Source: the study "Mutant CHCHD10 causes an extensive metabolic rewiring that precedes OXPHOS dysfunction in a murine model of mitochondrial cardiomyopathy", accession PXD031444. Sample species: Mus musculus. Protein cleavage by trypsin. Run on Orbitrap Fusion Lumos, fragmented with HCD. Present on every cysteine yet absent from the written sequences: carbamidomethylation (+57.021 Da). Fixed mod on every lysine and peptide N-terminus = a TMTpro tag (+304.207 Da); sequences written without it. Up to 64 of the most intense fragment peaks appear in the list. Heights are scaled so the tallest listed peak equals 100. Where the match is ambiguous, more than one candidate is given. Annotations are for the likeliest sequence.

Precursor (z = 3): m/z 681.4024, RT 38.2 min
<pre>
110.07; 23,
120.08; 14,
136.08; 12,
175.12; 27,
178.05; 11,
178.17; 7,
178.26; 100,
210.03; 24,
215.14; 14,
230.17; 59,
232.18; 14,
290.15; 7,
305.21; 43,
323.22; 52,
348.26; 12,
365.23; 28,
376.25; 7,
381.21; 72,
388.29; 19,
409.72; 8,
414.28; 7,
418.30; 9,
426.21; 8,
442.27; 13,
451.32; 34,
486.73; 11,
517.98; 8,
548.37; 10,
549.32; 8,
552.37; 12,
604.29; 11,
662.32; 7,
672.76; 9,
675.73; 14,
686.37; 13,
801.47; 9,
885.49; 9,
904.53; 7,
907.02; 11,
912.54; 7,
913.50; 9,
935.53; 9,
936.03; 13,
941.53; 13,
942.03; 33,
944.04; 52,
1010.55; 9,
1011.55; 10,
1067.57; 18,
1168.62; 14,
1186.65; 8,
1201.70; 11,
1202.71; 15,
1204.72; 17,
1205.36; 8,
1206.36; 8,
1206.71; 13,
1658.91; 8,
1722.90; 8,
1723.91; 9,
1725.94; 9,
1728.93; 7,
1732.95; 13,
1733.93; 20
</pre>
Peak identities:
175.12: y1 +R
549.32: y5
686.37: y6 +H
913.50: y8 +NL
1010.55: y9 +P
1067.57: y10 +G
1168.62: y11 +T
442.27: b1 +H
414.28: a1
675.73: parent-NH3+++
110.07: immonium H
120.08: immonium F
305.21: whole tag
1011.55: y9 13C
Peptide candidates:
- HKTGPNLHGLFGR	near certain, 99%
Modifications: only the fixed ones
Formula: C80[13C]14H150N24[15N]4O22
Calculated mass: 2041.1831 Da
Mass error: +1.1 ppm
Explained intensity: 20%
Order not fixed by the main ion series: N6-L7, G9-G12